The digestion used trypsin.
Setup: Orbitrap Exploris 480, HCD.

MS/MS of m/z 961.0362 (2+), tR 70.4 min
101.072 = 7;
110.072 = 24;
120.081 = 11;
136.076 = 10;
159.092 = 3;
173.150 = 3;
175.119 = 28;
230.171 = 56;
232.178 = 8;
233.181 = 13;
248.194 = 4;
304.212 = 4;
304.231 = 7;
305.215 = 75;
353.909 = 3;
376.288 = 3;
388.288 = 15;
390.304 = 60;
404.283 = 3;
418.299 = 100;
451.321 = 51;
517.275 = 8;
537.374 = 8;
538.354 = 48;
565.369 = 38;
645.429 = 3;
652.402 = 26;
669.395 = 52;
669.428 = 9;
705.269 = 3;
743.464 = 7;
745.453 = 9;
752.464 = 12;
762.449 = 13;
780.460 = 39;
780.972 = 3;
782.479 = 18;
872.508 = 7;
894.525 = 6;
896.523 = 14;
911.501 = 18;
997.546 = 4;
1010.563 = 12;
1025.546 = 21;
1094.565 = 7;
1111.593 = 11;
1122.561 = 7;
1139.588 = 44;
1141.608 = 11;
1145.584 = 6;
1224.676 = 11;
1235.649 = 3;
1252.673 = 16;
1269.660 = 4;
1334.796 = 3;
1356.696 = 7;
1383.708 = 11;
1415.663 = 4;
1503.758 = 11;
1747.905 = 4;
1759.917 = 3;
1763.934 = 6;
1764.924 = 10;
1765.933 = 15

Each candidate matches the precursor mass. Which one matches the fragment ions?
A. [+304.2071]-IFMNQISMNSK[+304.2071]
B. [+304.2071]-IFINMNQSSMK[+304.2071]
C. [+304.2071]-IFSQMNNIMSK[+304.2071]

Answer C: [+304.2071]-IFSQMNNIMSK[+304.2071].

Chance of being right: 0.99
Interpreted peaks: 101.072 (Imm-Q); 120.081 (Imm-F); 305.215 (intact tag); 390.304 (a1); 418.299 (b1); 451.321 (y1); 537.374 (a2); 538.354 (y2); 565.369 (b2); 652.402 (b3); 669.395 (y3); 752.464 (a4); 762.449 (b4-H2O); 780.460 (b4); 782.479 (y4); 896.523 (y5); 911.501 (b5); 997.546 (a6); 1010.563 (y6); 1025.546 (b6); 1111.593 (a7); 1122.561 (b7-NH3); 1139.588 (b7); 1141.608 (y7); 1224.676 (a8); 1235.649 (b8-NH3); 1252.673 (b8); 1269.660 (y8); 1356.696 (y9); 1383.708 (b9); 1503.758 (y10)